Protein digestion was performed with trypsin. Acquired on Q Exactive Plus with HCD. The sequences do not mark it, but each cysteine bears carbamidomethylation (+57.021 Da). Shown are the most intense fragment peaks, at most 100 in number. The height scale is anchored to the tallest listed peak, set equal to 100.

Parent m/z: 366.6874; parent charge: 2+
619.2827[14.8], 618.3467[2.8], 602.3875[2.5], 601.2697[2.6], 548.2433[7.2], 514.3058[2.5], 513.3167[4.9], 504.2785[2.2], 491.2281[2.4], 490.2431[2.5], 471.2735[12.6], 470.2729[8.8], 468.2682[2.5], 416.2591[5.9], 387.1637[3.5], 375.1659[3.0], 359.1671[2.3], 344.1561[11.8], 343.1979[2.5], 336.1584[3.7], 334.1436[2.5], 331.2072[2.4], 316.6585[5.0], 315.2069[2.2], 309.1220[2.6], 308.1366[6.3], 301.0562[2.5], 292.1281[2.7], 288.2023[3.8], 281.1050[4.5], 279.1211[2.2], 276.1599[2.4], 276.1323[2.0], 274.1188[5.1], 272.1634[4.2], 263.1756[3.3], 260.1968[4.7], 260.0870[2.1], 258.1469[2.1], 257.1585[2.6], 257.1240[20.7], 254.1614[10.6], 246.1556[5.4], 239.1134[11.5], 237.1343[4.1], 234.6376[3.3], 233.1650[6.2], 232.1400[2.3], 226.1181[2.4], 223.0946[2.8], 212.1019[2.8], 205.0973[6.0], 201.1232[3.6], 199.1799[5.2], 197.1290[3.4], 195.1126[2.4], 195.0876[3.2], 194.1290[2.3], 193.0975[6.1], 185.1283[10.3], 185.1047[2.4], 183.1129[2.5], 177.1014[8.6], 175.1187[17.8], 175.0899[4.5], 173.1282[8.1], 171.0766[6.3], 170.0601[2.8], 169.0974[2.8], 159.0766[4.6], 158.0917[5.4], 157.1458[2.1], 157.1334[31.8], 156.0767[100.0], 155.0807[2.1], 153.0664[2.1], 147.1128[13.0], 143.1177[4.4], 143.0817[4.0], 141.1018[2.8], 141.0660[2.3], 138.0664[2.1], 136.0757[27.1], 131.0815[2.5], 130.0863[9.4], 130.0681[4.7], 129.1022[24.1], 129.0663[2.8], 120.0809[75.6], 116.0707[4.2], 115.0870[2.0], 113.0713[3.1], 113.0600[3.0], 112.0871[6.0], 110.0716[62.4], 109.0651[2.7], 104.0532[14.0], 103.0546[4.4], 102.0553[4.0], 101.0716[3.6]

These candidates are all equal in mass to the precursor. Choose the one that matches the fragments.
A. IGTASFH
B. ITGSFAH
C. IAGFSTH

Candidate C. In terms of matched b and y ions, the counts are 4 for A, 3 for B and 7 for C.

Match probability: 0.99
Peak annotations: [(101.07, "int AG-CO"), (110.07, "imm. H"), (120.08, "imm. F"), (129.07, "int AG"), (138.07, "y1-H2O"), (156.08, "y1"), (157.13, "a2"), (177.10, "int GF-CO"), (185.13, "b2"), (205.10, "int GF"), (239.11, "y2-H2O"), (257.12, "y2"), (274.12, "int GFS-H2O"), (276.13, "int AGF"), (292.13, "int GFS"), (344.16, "y3"), (491.23, "y4"), (548.24, "y5"), (601.27, "y6-H2O"), (619.28, "y6")]